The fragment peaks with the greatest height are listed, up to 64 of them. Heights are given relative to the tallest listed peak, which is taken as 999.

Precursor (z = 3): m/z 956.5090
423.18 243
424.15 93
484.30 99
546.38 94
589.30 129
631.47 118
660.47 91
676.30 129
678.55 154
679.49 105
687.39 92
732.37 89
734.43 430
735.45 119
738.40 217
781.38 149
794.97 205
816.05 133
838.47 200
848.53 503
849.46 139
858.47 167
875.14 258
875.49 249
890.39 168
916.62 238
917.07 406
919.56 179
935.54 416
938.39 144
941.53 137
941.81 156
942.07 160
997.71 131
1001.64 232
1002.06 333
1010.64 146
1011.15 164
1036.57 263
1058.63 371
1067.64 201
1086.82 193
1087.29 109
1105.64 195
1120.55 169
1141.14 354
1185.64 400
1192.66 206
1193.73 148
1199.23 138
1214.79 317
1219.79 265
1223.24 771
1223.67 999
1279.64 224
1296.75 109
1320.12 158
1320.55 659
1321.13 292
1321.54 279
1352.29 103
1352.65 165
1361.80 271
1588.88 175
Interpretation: GIIDSGELAHLIAQGISGVTSNPTIFEK
Confidence: very likely
Modifications: none
Calculated mass: 2866.5076 Da
Observed mass: 2866.505 Da
Annotated peaks:
y3	423.18
y3 iso1	424.15
y6	734.43
y6 iso1	735.45
b15(2+)	738.40
b16(2+) or y23(3+)	794.97
b9-H2O or b17(2+)	838.47
y7	848.53
y7 iso1	849.46
b19(2+)	916.62
y8	935.54
y18(2+)	938.39
y19-H2O(2+)	997.71
b21-H2O(2+)	1001.64
b21(2+)	1010.64
y9	1036.57
b22-H2O(2+)	1058.63
b22(2+)	1067.64
y11	1192.66
y11 iso1	1193.73
b12	1219.79
b25(2+)	1223.24
y12	1279.64
b26(2+)	1296.75
b27-H2O(2+)	1352.29
b16	1588.88

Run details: Sample origin: Sulfobacillus thermosulfidooxidans. Conditions of this sample: strain: DSM 9293; genome: GCF_900176145.1; material: planktonic cells. Enzyme: trypsin. The instrument used was LTQ Orbitrap Elite. Low-resolution MS/MS; allow 0.5 m/z on fragment masses.